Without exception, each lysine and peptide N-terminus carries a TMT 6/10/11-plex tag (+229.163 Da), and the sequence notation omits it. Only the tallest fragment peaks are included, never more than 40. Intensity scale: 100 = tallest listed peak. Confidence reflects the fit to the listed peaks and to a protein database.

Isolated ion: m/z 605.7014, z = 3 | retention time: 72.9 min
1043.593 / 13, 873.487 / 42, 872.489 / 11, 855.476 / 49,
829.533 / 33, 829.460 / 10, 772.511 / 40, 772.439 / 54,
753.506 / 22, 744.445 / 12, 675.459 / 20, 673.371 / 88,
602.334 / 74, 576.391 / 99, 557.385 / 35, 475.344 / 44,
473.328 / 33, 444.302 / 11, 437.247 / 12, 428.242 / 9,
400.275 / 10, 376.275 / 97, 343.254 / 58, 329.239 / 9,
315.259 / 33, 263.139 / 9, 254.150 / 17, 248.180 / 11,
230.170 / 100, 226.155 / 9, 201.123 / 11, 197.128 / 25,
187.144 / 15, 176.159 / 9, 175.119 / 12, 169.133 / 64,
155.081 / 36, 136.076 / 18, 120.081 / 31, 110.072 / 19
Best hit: GLSDAVTIGPVTVK - 99%
PTMs: only the fixed ones
Chemical formula: C76[13C]8H145N17[15N]2O24
Precursor error: -5.2 ppm
Intensity explained: 71%
Bond coverage: 11 of 13
From protein: Titin (TTN, A0A5F5PKC5)
Observed mass: 1814.082 Da
Order not shown by the fragments: G1-L2, S3-D4
What each peak is: 230.170 -> tag ion, 576.391 -> y3, 376.275 -> y1, 673.371 -> b5, 602.334 -> b4, 169.133 -> internal PV-CO, 772.439 -> b6, 855.476 -> b7-H2O, 475.344 -> y2, 873.487 -> b7, 772.511 -> y5, 155.081 -> internal GP, 829.533 -> y6, 197.128 -> internal PV, 675.459 -> y4, 254.150 -> internal GPV, 1043.593 -> b9, 744.445 -> a6, 201.123 -> internal LS, 400.275 -> b2

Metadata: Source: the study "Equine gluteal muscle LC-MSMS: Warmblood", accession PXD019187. The sample under study is from Equus caballus. Sample details: strain: Warmblood; material: gluteus medius muscle; mixed groups: myofibrillar myopathy and control horses in one TMT10 set; extract: RIPA buffer protein extract, tryptic peptides. The proteins were cleaved with trypsin. Acquired on Q Exactive HF.